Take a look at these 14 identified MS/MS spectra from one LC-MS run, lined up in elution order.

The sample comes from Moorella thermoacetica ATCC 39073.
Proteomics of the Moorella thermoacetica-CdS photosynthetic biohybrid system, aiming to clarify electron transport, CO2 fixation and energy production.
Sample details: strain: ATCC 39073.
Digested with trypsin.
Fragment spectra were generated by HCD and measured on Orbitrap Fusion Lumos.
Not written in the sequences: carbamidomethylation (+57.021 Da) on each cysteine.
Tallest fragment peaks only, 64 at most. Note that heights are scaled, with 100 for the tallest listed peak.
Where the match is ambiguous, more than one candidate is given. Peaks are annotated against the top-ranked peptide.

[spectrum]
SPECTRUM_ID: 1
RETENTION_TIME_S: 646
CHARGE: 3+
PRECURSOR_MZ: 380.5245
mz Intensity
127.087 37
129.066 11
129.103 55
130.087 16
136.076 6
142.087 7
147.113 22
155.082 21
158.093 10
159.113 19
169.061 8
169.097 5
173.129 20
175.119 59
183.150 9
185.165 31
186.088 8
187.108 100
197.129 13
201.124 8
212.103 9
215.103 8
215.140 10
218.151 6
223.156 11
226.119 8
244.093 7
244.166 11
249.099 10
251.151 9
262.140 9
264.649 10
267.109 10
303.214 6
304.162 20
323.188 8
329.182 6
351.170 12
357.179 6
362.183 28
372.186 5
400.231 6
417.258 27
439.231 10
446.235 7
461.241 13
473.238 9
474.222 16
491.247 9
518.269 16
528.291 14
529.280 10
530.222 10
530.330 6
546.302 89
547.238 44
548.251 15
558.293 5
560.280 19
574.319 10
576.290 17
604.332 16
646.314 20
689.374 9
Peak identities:
175.119	y1
439.231	y3
576.290	y4
689.374	y5
351.170	b6 2+
158.093	y1-NH3
474.222	b8-H2O 2+
136.076	Imm-Y
Top hit: SPEHIHTYR, strong
Modifications: none | Chemical formula: C50H74N16O15

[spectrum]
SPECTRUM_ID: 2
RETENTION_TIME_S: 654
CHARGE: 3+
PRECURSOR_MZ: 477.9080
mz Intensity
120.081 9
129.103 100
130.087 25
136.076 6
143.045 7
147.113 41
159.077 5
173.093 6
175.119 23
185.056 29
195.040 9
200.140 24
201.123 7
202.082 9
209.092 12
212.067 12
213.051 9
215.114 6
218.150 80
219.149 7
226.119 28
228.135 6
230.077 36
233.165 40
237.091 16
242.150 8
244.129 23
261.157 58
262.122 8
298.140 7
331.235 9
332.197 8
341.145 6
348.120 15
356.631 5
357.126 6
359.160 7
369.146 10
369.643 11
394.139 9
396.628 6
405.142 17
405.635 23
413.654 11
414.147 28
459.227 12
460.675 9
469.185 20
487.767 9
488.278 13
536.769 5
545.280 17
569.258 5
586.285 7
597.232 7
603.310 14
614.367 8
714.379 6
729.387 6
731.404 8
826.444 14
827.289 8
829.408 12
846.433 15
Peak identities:
147.113	y1
261.157	y2
603.310	y5
731.404	y6
846.433	y7
487.767	y8 2+
545.280	y9 2+
230.077	b2
586.285	b5
829.408	b7
129.103	y1-H2O
130.087	y1-NH3
244.129	y2-NH3
714.379	y6-NH3
536.769	y9-NH3 2+
212.067	b2-H2O
213.051	b2-NH3
569.258	b5-NH3
202.082	a2
Top hit: DNIDKDKDNINK, very strong
Modifications: none | Chemical formula: C58H98N18O24

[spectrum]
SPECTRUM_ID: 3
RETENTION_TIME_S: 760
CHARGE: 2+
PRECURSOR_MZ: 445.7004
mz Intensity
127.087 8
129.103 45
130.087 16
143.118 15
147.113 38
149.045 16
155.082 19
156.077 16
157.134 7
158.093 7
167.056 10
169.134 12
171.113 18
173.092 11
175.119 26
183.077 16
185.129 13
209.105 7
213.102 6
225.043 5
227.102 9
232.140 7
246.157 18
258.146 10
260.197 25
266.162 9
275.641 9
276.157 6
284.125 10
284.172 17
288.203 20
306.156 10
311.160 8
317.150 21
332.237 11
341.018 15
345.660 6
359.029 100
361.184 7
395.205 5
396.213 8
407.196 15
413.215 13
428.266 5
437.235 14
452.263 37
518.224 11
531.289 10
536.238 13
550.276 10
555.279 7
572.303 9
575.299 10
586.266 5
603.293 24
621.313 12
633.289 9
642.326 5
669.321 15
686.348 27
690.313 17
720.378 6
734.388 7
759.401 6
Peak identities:
147.113	y1
276.157	y2
407.196	y3
536.238	y4
633.289	y5
317.150	y5 2+
690.313	y6
345.660	y6 2+
129.103	y1-H2O
130.087	y1-NH3
258.146	y2-H2O
518.224	y4-H2O
183.077	b2-H2O
173.092	a2
284.125	int(GPE)
Top hit: EAGPEMEK, very strong
Modifications: none | Chemical formula: C36H59N9O15S

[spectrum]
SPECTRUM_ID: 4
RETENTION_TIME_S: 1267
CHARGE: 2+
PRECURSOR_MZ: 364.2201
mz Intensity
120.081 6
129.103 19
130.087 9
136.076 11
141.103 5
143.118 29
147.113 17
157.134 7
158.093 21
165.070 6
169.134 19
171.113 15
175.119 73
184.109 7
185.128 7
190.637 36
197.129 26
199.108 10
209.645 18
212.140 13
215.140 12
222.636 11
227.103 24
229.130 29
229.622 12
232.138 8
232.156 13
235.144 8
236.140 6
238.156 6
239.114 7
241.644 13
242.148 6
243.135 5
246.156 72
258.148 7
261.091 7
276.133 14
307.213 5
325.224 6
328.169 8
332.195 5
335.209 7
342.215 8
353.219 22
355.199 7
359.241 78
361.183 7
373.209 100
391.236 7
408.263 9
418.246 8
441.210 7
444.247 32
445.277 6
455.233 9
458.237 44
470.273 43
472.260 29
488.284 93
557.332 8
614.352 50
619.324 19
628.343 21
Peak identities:
147.113	y1
373.209	y3
444.247	y4
557.332	y5
614.352	y6
171.113	b2
129.103	y1-H2O
130.087	y1-NH3
258.148	y2-H2O
355.199	y3-H2O
143.118	a2
242.148	int(GLA)
Top hit: LGLAPEK, very strong
Modifications: none | Chemical formula: C33H58N8O10
Looks chimeric with: M[Oxidation]KPVMELAR (3+), giving y1 175.119, y2 246.156, y3 359.241, b4 472.260, y4 488.284, y5 619.324

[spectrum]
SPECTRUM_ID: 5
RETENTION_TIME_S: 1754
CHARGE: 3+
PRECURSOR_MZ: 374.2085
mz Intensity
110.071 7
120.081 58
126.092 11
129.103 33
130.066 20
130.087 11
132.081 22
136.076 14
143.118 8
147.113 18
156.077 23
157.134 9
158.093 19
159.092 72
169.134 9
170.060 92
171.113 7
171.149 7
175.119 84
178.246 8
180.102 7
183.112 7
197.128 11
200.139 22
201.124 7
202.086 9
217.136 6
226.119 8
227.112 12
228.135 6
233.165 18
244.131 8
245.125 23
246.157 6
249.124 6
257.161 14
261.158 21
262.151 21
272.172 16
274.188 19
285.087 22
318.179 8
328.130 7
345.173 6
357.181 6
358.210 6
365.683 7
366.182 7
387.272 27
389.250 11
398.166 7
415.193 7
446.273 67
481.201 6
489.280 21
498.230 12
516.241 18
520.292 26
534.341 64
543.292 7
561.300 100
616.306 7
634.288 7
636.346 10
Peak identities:
175.119	y1
274.188	y2
387.272	y3
534.341	y4
244.131	b2
415.193	b4
516.241	b5
158.093	y1-NH3
257.161	y2-NH3
226.119	b2-H2O
398.166	b4-NH3
498.230	b5-H2O
120.081	Imm-F
Top hit: KDGNTAFLVR, very strong
Modifications: none | Chemical formula: C49H81N15O15

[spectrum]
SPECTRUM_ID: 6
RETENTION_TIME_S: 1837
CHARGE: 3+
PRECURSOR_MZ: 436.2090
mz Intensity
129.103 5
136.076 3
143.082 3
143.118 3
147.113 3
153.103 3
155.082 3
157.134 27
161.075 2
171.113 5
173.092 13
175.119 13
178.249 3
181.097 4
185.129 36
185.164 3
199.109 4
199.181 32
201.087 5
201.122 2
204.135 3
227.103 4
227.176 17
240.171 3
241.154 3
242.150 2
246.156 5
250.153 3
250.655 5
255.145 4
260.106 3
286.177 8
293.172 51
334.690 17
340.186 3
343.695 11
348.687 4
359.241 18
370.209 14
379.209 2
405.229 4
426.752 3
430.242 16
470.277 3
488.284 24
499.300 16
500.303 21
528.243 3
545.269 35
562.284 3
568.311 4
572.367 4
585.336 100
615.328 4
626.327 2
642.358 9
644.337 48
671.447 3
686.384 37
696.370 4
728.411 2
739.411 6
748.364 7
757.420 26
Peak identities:
147.113	y1
204.135	y2
562.284	y5
748.364	y6
201.087	b2
129.103	y1-H2O
173.092	a2
Top hit: AEGMAVWDKDGK, strong
Modifications: none | Chemical formula: C56H87N15O19S
Looks chimeric with: LATPELAR (2+), giving y1 175.119, b2 185.129, y2 246.156, b3 286.177, y3 359.241, y4 488.284, y5 585.336, y6 686.384, y7 757.420

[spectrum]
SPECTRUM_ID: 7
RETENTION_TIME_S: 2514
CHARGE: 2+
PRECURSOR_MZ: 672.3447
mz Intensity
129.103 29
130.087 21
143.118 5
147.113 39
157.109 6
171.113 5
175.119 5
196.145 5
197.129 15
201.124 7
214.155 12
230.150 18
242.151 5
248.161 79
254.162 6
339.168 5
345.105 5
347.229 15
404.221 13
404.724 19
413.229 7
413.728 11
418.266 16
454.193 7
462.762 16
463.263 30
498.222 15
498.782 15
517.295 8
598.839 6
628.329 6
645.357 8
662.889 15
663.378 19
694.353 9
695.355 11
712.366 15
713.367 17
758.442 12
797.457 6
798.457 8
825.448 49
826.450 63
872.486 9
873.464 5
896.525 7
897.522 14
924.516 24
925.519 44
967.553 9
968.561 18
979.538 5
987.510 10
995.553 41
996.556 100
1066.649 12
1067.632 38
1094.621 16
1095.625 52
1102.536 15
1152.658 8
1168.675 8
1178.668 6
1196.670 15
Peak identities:
147.113	y1
517.295	y4
645.357	y5
758.442	y6
872.486	y7
987.510	y8
1102.536	y9
242.151	b2
129.103	y1-H2O
130.087	y1-NH3
628.329	y5-NH3
339.168	b3-H2O
454.193	b4-H2O
214.155	a2
Top hit: QLDDNLQEQLK, strong
Modifications: none | Chemical formula: C56H94N16O22
Looks chimeric with: RPEDITLVAVTK (2+), giving y2 248.161, b2 254.162, y3 347.229, y4 418.266, b6 712.366, b7 825.448, b8 924.516, b9 995.553, b10 1094.621

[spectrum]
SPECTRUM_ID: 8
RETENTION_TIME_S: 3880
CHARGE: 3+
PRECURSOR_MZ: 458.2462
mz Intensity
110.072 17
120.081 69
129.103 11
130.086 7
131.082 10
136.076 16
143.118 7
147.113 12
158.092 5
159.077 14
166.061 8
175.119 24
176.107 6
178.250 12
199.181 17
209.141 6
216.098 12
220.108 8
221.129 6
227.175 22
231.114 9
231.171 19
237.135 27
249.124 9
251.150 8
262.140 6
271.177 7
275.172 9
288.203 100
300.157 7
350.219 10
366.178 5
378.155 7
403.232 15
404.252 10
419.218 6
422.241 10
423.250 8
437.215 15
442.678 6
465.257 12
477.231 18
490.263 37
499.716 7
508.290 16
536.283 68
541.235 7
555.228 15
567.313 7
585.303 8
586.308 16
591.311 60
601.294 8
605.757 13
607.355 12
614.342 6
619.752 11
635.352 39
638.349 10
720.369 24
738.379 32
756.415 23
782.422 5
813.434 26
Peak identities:
175.119	y1
288.203	y2
403.232	y3
490.263	y4
591.311	y5
738.379	y6
237.135	b2
350.219	b3
536.283	b5
635.352	b6
782.422	b7
158.092	y1-NH3
271.177	y2-NH3
720.369	y6-H2O
209.141	a2
508.290	a5
607.355	a6
221.129	int(FT-CO)
231.114	int(FT-H2O)
249.124	int(FT)
251.150	int(HL)
300.157	int(LDA)
366.178	int(HLD)
437.215	int(HLDA)
110.072	Imm-H
120.081	Imm-F
Top hit: VHLDAVFTSDLR, very strong
Modifications: none | Chemical formula: C61H97N17O19

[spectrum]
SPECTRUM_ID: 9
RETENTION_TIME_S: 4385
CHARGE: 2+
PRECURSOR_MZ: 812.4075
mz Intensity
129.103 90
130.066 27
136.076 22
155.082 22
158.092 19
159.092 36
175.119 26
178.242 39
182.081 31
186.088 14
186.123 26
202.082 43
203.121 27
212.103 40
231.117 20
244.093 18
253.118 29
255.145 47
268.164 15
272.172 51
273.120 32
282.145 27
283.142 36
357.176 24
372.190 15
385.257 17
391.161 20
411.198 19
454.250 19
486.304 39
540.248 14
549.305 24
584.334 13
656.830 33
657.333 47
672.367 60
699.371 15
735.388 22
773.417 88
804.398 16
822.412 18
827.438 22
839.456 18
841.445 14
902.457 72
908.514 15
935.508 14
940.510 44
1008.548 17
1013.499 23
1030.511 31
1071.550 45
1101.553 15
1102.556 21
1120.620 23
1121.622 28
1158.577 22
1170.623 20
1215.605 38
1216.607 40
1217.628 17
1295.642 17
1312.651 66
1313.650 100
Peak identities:
182.081	y1
253.118	y2
584.334	b5
699.371	b6
827.438	b7
940.510	b8
1071.550	b9
1170.623	b10
136.076	Imm-Y
Top hit: VKENIDQLMVSNAY, strong
Modifications: none | Chemical formula: C70H114N18O24S
Looks chimeric with: GKPPSPGLWSLPGGAQETGETLPR (3+), giving y1 175.119, b2 186.123, y2 272.172, y3 385.257, y4 486.304, y6 672.367, y7 773.417, y8 902.457, y9 1030.511, y10 1101.553, b11 1120.620, y11 1158.577, y12 1215.605, y13 1312.651

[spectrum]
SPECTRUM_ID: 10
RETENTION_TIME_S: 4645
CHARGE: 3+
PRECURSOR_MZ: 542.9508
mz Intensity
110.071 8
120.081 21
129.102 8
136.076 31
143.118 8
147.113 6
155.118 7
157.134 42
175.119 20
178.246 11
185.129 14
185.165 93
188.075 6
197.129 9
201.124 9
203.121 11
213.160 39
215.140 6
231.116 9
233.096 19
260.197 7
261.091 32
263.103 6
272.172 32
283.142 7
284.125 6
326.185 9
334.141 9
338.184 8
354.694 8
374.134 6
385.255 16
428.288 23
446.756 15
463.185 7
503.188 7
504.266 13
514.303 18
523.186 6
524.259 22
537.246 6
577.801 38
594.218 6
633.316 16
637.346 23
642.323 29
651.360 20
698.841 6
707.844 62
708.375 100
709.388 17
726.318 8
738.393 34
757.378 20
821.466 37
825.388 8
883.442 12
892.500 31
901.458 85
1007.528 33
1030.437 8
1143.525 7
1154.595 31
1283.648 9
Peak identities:
175.119	y1
272.172	y2
385.255	y3
514.303	y4
651.360	y5
326.185	y5 2+
708.375	y6
354.694	y6 2+
821.466	y7
892.500	y8
446.756	y8 2+
1007.528	y9
504.266	y9 2+
1154.595	y10
577.801	y10 2+
1283.648	y11
642.323	y11 2+
707.844	y12 2+
757.378	y13 2+
213.160	b2
633.316	y11-H2O 2+
698.841	y12-H2O 2+
901.458	b8-H2O
185.165	a2
157.134	int(AL-CO)
185.129	int(AL)
203.121	int(VM-CO)
231.116	int(VM)
233.096	int(ME-CO)
261.091	int(ME)
263.103	int(FD)
334.141	int(FDA)
463.185	int(EFDA)
523.186	int(MEFD)
110.071	Imm-H
120.081	Imm-F
Top hit: IVMEFDALGHEIPR, very strong
Modifications: none | Chemical formula: C73H115N19O21S

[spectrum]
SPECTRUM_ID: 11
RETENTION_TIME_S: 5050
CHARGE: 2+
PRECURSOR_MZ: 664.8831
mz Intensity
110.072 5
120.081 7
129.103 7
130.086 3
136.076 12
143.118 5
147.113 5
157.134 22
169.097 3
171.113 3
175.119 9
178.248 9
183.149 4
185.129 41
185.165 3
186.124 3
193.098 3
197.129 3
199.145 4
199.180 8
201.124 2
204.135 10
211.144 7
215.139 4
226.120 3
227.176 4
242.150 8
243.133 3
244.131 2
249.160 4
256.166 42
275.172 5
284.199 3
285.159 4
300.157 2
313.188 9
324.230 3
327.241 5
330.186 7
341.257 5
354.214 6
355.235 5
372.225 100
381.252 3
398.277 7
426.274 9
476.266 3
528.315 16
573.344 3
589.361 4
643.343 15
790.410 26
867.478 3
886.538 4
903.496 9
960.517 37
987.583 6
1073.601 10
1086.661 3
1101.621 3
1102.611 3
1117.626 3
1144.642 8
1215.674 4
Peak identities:
147.113	y1
204.135	y2
275.172	y3
372.225	y4
528.315	y6
643.343	y7
790.410	y8
903.496	y9
960.517	y10
1073.601	y11
1144.642	y12
1215.674	y13
185.129	b2
256.166	b3
426.274	b5
129.103	y1-H2O
130.086	y1-NH3
186.124	y2-H2O
354.214	y4-H2O
157.134	a2
398.277	a5
143.118	int(LG-CO)
169.097	int(PA)
171.113	int(LG)
197.129	int(VP)
226.120	int(PAG)
242.150	int(ALG)
284.199	int(LGL)
313.188	int(AALG)
355.235	int(ALGL)
120.081	Imm-F
Top hit: IAALGLFDGVPAGK, very strong
Modifications: none | Chemical formula: C62H101N15O17

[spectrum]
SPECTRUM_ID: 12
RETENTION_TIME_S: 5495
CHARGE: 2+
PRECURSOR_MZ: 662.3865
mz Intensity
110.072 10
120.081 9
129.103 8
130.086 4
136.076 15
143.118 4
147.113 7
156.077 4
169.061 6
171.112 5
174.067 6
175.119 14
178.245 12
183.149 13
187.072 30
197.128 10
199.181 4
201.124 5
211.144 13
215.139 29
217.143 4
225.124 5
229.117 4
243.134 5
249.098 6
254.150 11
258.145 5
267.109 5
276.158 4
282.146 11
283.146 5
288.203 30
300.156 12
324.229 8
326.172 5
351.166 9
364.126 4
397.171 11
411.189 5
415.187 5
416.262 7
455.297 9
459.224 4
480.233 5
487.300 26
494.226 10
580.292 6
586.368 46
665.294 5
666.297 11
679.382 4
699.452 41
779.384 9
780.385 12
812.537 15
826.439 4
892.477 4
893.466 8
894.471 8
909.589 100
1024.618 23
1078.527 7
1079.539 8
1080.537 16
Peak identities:
175.119	y1
416.262	y4
487.300	y5
586.368	y6
699.452	y7
812.537	y8
909.589	y9
455.297	y9 2+
1024.618	y10
187.072	b2
300.156	b3
415.187	b4
169.061	b2-H2O
282.146	b3-H2O
397.171	b4-H2O
494.226	b5-H2O
143.118	int(GL-CO)
171.112	int(GL)
183.149	int(PL-CO)
201.124	int(LD-CO)
211.144	int(PL)
229.117	int(LD)
324.229	int(PLL)
326.172	int(LDP)
Top hit: EGLDPLLVAAVAR, very strong
Modifications: none | Chemical formula: C59H102N16O18

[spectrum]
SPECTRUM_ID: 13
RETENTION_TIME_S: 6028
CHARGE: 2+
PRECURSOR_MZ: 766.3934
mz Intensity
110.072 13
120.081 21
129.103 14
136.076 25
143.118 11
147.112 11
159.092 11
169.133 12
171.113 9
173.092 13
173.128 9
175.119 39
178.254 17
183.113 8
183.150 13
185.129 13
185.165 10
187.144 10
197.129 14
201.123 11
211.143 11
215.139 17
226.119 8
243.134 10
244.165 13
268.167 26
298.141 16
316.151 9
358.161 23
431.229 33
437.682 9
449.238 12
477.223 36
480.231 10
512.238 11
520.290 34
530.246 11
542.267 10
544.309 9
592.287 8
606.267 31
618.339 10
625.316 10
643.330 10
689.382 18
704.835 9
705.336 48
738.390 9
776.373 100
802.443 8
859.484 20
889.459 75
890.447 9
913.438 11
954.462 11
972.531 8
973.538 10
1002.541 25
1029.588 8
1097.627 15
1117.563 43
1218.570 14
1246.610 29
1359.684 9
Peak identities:
175.119	y1
477.223	y4
606.267	y5
705.336	y6
776.373	y7
889.459	y8
1002.541	y9
1117.563	y10
1246.610	y11
1359.684	y12
173.092	b2
530.246	b5
643.330	b6
268.167	b3-H2O
512.238	b5-H2O
625.316	b6-H2O
143.118	int(AV-CO)
171.113	int(AV)
185.129	int(LA)
187.144	int(TL-CO)
197.129	int(TL-H2O)
215.139	int(TL)
243.134	int(LE)
358.161	int(LED)
Top hit: ATLEDLLAVEGMNR, very strong
Modifications: none | Chemical formula: C64H110N18O23S

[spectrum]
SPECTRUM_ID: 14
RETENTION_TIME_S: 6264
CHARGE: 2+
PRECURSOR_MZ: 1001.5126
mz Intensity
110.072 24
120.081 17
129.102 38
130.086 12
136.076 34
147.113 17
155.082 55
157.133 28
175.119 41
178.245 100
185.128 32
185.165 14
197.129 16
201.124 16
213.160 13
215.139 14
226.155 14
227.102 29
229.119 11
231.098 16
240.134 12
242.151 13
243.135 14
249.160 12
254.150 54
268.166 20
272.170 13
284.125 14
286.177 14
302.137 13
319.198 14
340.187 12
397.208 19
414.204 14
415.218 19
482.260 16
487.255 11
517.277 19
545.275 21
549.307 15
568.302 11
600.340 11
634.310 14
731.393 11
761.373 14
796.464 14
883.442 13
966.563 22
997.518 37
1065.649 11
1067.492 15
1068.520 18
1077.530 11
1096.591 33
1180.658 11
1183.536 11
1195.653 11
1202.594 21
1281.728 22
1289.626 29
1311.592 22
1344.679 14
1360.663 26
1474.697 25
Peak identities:
175.119	y1
272.170	y2
600.340	y5
731.393	y6
1202.594	y10
1289.626	y11
1360.663	y12
185.128	b2
286.177	b3
415.218	b4
268.166	b3-H2O
397.208	b4-H2O
157.133	a2
Top hit: ALTENLASGWEVMQSLPR, strong
Modifications: none | Chemical formula: C87H140N24O28S